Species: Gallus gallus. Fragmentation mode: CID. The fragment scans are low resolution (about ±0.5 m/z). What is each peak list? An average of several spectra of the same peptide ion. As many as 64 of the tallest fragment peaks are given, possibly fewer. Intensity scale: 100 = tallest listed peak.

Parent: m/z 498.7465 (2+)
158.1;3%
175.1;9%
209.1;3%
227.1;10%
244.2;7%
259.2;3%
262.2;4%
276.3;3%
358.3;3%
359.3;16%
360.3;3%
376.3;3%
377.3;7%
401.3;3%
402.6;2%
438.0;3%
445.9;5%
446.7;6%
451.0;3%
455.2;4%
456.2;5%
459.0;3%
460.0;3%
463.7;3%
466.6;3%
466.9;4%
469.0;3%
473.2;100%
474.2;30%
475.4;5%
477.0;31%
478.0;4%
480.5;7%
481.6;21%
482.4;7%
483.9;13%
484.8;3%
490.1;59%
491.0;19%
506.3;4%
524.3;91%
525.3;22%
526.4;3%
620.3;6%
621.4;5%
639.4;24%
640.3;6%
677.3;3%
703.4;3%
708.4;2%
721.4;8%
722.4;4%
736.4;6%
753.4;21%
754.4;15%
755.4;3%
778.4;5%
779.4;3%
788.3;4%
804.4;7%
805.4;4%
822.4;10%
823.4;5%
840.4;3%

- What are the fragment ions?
  - y1 +R, 175.1
- y2 +T, 276.3
- y4 +FT, 524.3
- y5 +D, 639.4
- y6 +N, 753.4
- b2 +SR, 244.2
- b3 +N, 358.3
- b4 +D, 473.2
- b5 +F, 620.3
- b6 +T, 721.4
- b7 +T, 822.4
- y1-NH3, 158.1
- y2-NH3, 259.2
- y3-H2O, 359.3
- y4-H2O, 506.3
- y6-NH3, 736.4
- b2-NH3, 227.1
- b4-NH3, 456.2
- b6-H2O, 703.4
- b7-H2O, 804.4
- p-H2O++, 490.1
- b4 isotope, 474.2
- y4 isotope, 525.3
- y5 isotope, 640.3
- b6 isotope, 722.4
- b7 isotope, 823.4

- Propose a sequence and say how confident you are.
  SRNDFTTR (confidence 99%)